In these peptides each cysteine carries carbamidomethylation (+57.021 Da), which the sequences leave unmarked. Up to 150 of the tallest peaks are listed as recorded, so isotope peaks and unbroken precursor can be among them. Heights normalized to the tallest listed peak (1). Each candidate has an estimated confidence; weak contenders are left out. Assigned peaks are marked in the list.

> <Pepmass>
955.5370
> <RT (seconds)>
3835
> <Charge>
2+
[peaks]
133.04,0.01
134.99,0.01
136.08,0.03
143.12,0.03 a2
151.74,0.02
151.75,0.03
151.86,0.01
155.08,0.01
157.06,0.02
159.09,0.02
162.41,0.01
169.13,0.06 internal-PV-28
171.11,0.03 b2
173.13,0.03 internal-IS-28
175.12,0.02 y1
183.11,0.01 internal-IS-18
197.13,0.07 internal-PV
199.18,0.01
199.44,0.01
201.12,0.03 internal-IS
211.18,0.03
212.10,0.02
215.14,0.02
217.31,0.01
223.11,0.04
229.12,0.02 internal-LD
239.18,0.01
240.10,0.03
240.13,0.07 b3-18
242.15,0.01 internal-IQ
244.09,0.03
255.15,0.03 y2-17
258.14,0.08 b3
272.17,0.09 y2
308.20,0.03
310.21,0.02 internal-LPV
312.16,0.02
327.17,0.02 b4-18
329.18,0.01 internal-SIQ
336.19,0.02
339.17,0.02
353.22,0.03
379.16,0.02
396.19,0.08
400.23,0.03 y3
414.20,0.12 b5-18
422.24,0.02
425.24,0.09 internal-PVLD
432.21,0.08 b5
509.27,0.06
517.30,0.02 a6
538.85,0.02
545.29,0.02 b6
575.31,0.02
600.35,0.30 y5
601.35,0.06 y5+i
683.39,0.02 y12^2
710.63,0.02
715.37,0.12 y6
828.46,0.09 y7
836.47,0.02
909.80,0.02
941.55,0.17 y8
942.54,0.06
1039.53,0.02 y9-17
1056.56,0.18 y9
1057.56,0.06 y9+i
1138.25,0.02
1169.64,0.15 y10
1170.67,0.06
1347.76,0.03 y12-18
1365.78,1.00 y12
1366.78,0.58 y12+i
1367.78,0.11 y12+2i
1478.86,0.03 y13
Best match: GISSSLPVLDLIDSIQPR, high, 99%
Precursor error: +3.9 ppm
Intensity explained: 81%
Bonds covered: 13 of 17
Neutral mass: 1909.059 Da
Residues whose order the peaks leave open: G1-I2, P7-V8, S14-I15

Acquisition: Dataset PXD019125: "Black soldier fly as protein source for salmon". The biological material was derived from Salmo salar. Sample conditions: material: skin mucus; time: 7 weeks of feeding. Enzyme used for proteolysis: trypsin. Setup: Q Exactive, HCD.